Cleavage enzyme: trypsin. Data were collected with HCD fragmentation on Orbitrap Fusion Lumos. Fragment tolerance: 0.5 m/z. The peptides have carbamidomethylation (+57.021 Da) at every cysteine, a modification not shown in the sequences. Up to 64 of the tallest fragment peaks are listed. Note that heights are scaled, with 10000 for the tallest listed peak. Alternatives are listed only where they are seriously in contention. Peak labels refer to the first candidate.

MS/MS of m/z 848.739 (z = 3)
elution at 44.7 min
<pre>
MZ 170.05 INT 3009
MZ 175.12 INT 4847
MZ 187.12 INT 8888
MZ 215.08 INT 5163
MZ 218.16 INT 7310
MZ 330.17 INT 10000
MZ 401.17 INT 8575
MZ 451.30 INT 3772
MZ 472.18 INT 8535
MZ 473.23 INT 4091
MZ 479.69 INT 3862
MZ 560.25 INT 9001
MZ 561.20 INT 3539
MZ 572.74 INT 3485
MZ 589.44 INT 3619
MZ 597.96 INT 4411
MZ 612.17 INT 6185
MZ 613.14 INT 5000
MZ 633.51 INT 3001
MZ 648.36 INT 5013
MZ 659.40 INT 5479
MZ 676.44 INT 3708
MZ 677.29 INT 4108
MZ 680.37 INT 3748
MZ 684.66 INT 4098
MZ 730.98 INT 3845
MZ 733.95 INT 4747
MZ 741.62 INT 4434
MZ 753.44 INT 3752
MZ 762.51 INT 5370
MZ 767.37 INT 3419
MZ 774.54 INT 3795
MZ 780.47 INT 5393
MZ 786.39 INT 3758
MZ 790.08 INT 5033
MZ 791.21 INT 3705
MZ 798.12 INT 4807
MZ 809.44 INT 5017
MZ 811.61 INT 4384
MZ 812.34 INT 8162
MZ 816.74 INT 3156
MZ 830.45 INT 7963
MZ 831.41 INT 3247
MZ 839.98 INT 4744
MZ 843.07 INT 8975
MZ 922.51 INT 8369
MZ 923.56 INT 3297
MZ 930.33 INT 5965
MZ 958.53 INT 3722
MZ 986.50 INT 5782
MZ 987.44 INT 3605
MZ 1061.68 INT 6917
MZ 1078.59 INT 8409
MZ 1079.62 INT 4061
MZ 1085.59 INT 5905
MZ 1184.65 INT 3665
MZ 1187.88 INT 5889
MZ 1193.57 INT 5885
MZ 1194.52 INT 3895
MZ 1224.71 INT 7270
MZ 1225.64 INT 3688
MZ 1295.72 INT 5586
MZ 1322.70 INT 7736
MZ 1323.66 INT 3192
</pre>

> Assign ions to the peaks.
- y1+, 175.12
- y3+, 451.30
- y5+, 680.37
- y6+, 809.44
- y7+, 922.51
- y9+, 1078.59
- y10+, 1193.57
- y11+, 1322.70
- y20++, 1187.88
- b9+, 986.50
- b10+, 1085.59
- b11++, 612.17
- b12++, 676.44
- b13++, 733.95
- b14++, 762.51
- p-H2O+++, 843.07
- y7+ M+1, 923.56
- b9+ M+1, 987.44
- y9+ M+1, 1079.62
- y10+ M+1, 1194.52
- y11+ M+1, 1323.66

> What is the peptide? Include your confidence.
GLNDDSRVEVHEDGVLENDIYR 99%

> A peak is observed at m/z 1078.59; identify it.
The peak at m/z 1078.59 belongs to y9+, i.e. the last 9 residues (GVLENDIYR), charge 1+.

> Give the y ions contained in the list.
y1, y3, y5, y6, y7, y9, y10, y11 and y20.